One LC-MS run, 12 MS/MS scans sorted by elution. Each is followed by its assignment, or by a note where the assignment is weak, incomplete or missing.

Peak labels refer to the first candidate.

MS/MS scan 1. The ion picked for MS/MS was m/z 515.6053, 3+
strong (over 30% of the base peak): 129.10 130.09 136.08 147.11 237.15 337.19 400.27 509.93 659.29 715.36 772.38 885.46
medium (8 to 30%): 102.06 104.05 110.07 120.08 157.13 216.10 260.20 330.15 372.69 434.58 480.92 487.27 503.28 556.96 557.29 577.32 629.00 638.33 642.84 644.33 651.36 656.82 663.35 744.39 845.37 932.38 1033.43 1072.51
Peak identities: E immonium (102.06), M immonium (104.05), a2 (216.10), y4^2 (237.15), y6^2 (337.19), y11^3 (434.58), p-17^3 (509.93), y10-17^2 (577.32), y11-17^2 (642.84), y11^2 (651.36), b9 (1072.51)
Top hit: NEMLRVEAEARAR
Match probability: 90%
Error: +3.3 ppm; From protein: ATPase family AAA domain-containing protein 3A (Atad3a, Q925I1)

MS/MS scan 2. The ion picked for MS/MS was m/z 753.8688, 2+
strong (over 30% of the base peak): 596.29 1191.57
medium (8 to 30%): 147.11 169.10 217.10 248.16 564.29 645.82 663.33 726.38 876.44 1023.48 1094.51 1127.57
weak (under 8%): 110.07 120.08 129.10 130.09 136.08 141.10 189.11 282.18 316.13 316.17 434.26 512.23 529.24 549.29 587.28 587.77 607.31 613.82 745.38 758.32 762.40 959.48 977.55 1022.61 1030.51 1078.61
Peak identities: y1-18 (129.10), y1-17 (130.09), internal PA-28 (141.10), y1 (147.11), internal PA (169.10), a2 (189.11), b2 (217.10), y2 (248.16), internal PAM(ox) (316.13), b3 (316.17), y4 (434.26), internal PAM(ox)NV (529.24), y5 (549.29), y11-64^2 (564.29), y11-18^2 (587.28), y11-17^2 (587.77), y11^2 (596.29), y12-64^2 (613.82), y12^2 (645.82), y6 (663.33), y7-17 (745.38), y7 (762.40), y8 (876.44), y9-64 (959.48), y9 (1023.48), y10 (1094.51), y11-64 (1127.57), y11 (1191.57)
Top hit: LCVPAM(ox)NVNDSVTK
Match probability: 99%
Error: +0.8 ppm

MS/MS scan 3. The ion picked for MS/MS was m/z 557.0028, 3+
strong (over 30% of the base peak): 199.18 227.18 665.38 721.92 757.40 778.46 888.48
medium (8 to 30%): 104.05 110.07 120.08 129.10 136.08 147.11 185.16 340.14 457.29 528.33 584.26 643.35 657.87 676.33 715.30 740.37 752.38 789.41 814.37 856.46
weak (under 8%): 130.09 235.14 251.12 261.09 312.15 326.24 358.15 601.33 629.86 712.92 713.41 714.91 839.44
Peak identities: y1-18 (129.10), y1-17 (130.09), y1 (147.11), a2 (199.18), b2 (227.18), y11^2 (629.86), y12^2 (665.38), y13-18^2 (712.92), y13-17^2 (713.41), y13^2 (721.92), y14^2 (778.46)
Top hit: ILIANRGEIACRVIK
Match probability: 90%
Error: -0.2 ppm; From protein: Propionyl-CoA carboxylase alpha chain, mitochondrial (Pcca, Q91ZA3)
Further peaks fit a co-eluting peptide: HWPFM(ox)VVNDAGRPK, 3+, precursor 557.28. Ions: y4 (457.29), y5 (528.33), y6 (643.35), b5 (715.30), y7 (757.40), b6 (814.37), y8 (856.46)

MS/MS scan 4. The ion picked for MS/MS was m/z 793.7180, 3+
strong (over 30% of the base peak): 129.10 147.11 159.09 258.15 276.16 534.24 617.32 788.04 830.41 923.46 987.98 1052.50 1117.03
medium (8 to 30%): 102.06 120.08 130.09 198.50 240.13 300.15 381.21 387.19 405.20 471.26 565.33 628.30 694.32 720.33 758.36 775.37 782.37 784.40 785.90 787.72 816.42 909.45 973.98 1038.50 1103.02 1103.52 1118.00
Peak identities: E immonium (102.06), F immonium (120.08), y1-18 (129.10), y1-17 (130.09), y1 (147.11), W immonium (159.09), y2-18 (258.15), y2 (276.16), b3 (300.15), y3-18 (387.19), y3 (405.20), b8^2 (471.26), y4 (534.24), y5 (720.33), b15-18^2 (785.90), p-18^3 (787.72), p-17^3 (788.04), b16^2 (830.41), b17^2 (923.46), b18^2 (987.98), b19^2 (1052.50), b20^2 (1117.03)
Top hit: GLERTIRDNFGGGNTAWEEEK
Match probability: 90%
Error: +3.0 ppm; From protein: Protein disulfide isomerase Creld1 (Creld1, Q91XD7)

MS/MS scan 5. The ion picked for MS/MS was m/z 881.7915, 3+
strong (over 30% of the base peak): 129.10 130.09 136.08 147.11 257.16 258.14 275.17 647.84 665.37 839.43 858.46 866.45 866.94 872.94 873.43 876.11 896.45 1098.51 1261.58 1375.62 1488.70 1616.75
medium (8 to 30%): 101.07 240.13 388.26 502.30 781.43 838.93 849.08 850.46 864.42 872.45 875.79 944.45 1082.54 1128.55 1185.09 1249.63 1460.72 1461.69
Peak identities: a1 (101.07), y1-18 (129.10), y1-17 (130.09), y1 (147.11), y2-18 (257.16), y2-17 (258.14), y2 (275.17), y3 (388.26), y4 (502.30), y14^2 (850.46), p-18^3 (875.79), p-17^3 (876.11), b8 (944.45), b19^2 (1128.55), b20^2 (1185.09), y21-17^2 (1249.63)
Top hit: QRTSEVQDLQDEVQRESINLQK
Match probability: 60%

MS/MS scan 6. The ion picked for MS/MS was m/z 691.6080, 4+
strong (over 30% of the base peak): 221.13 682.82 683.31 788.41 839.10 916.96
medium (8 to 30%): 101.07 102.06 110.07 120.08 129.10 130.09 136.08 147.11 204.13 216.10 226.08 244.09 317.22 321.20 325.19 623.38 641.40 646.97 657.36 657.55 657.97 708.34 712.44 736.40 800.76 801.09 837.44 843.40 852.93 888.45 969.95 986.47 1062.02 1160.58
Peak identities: Q immonium (101.07), E immonium (102.06), H immonium (110.07), F immonium (120.08), y1-18 (129.10), y1-17 (130.09), Y immonium (136.08), y1 (147.11), y2 (204.13), a2 (221.13), y3 (317.22), y6^2 (321.20), internal PVQ (325.19), y17^3 (623.38), y6 (641.40), b16^3 (646.97), b18^3 (708.34), y7 (712.44), y21^3 (800.76), y21^3 iso1 (801.09), y22^3 (839.10), b16^2 (969.95), b18^2 (1062.02)
Top hit: TFDHYCEYRRTPNGVVLAPVQLGK
Match probability: 90%
Error: +2.4 ppm; From protein: Cytoplasmic dynein 1 heavy chain 1 (Dync1h1, Q9JHU4)

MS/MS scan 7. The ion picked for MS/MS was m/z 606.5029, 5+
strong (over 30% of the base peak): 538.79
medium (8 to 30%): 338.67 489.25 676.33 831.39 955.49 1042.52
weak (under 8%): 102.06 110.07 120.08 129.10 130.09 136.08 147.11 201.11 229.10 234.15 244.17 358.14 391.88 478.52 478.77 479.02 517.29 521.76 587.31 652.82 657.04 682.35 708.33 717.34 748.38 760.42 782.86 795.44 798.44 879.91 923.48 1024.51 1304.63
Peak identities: E immonium (102.06), H immonium (110.07), F immonium (120.08), y1-18 (129.10), y1-17 (130.09), Y immonium (136.08), y1 (147.11), internal PM-28 (201.11), internal PM (229.10), y2 (234.15), internal PME (358.14), b9^3 (391.88), b7^2 (489.25), b8^2 (538.79), b9^2 (587.31), y11^2 (652.82), y12-18^2 (708.33), y12^2 (717.34), y13^2 (782.86), y14^2 (831.39), y15^2 (879.91), y8 (955.49), y11 (1304.63)
Top hit: IWRRSYDVPPPPMEPDHPFYSNISK
Match probability: 90%
Error: +2.6 ppm; From protein: Phosphoglycerate mutase 1 (Pgam1, Q9DBJ1)

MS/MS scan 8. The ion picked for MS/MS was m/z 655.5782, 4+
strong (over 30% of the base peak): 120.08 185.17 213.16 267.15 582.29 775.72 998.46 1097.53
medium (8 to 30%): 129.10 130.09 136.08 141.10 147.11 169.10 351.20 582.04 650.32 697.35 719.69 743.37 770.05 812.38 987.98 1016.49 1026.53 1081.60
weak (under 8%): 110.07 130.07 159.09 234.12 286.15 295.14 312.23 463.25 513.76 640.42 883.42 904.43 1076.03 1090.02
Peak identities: F immonium (120.08), y1-18 (129.10), y1-17 (130.09), Y immonium (136.08), internal PA-28 (141.10), y1 (147.11), internal PA (169.10), internal VI-28 (185.17), internal VI (213.16), a2 (267.15), b2 (295.14), y3 (351.20), y21^4 (582.04), y21^4 iso1 (582.29), y11^2 (650.32), y19^3 (719.69), y20^3 (743.37), y21^3 (775.72), b16-18^2 (883.42)
Top hit: FFPASADRTVIDYNGERTLDGFK
Match probability: 90%
Error: +2.7 ppm; From protein: Protein disulfide-isomerase (P4hb, P09103)

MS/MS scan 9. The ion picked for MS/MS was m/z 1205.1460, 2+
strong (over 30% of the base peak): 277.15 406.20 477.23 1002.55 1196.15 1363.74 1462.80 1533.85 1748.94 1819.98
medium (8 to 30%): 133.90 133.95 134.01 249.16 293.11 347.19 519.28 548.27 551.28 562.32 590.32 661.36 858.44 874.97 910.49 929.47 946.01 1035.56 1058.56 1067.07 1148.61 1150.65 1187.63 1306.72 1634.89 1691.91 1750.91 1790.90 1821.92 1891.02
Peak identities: a2 (249.16), b2 (277.15), internal YE (293.11), y3 (347.19), b3 (406.20), y4-17 (477.23), b4 (519.28), y5 (551.28), a5 (562.32), b5 (590.32), b6 (661.36), b9-18 (858.44), y18^2 (874.97), y19^2 (910.49), b10-18 (929.47), y20^2 (946.01), y21^2 (1002.55), y9 (1035.56), b22-18^2 (1058.56), y22^2 (1067.07), y23^2 (1148.61), p-18^2 (1196.15), y12 (1306.72), y13 (1363.74), y14 (1462.80), y15 (1533.85), y16 (1634.89), y17 (1691.91), y18 (1748.94), y19 (1819.98), y20 (1891.02)
Top hit: IYELAAGGTAVGTGLNTRIGFAEK
Match probability: 99%
Error: +3.1 ppm; From protein: Fumarate hydratase, mitochondrial (Fh, P97807)

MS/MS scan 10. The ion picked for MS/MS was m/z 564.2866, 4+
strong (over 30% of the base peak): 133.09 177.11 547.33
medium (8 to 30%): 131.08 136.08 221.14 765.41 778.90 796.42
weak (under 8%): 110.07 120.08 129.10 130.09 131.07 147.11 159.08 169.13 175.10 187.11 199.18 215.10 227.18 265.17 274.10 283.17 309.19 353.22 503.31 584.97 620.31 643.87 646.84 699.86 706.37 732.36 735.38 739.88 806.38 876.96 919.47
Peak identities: H immonium (110.07), y1-18 (129.10), y1-17 (130.09), a2 (131.08), y1 (147.11), b2 (159.08), b3 (274.10), y17^3 (584.97), y13^2 (699.86), y14^2 (735.38), y15^2 (778.90), y7 (806.38), y17^2 (876.96), y8 (919.47)
Top hit: SADVEPVSASAAHILGEVCRDK
Match probability: 90%
Error: +5.0 ppm; From protein: Ras GTPase-activating protein 3 (Rasa3, Q60790)

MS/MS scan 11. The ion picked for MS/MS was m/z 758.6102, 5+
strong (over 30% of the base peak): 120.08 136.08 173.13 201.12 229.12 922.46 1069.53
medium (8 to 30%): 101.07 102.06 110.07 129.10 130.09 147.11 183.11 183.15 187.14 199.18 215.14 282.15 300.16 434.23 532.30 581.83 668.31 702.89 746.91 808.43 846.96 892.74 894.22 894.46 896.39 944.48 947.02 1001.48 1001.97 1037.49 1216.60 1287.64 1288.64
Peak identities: Q immonium (101.07), E immonium (102.06), y1-18 (129.10), y1-17 (130.09), Y immonium (136.08), y1 (147.11), b3-17 (282.15), y13^2 (746.91), y15^2 (846.96), y17^2 (947.02)
Top hit: IANPVEGSSGRQVTITGSAASISLAQYLINARLSSEK
Match probability: 60%

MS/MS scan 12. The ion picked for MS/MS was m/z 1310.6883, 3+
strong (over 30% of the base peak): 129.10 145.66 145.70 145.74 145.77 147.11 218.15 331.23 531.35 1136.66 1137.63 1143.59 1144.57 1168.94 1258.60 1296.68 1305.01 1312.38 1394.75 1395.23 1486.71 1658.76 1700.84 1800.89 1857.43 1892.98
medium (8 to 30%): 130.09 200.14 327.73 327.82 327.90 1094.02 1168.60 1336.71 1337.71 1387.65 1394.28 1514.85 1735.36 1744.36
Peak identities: y1-18 (129.10), y1-17 (130.09), y1 (147.11), y2-18 (200.14), y2 (218.15), y3 (331.23), y5 (531.35), b21-18^2 (1094.02), y22^2 (1136.66), b10 (1143.59), b11 (1258.60), p-17^3 (1305.01), y26^2 (1336.71), b12 (1387.65), b13 (1486.71), b15 (1658.76), b33-17^2 (1735.36), y34-18^2 (1800.89)
Top hit: VLVDMSRVQDDEVGDGTTSVTVLAAELLREAESLIAK
Match probability: 90%
Error: +3.2 ppm; From protein: T-complex protein 1 subunit beta (Cct2, P80314)

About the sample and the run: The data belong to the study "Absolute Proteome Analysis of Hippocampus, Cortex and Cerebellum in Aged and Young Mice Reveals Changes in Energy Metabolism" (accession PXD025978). Organism of origin: Mus musculus. Label-free total protein approach proteomics comparing young (1 month) and aged (22 month) mouse brains. Hippocampus, frontal cortex and cerebellum from five animals per age group were analysed to assess age-related changes in energy metabolism and neurotransmission proteins. Sample details: strain: C57BL/10J; extract: SDS lysate, MED FASP LysC and trypsin digest. The protein sample was treated with trypsin for digestion. Setup: Q Exactive HF, HCD.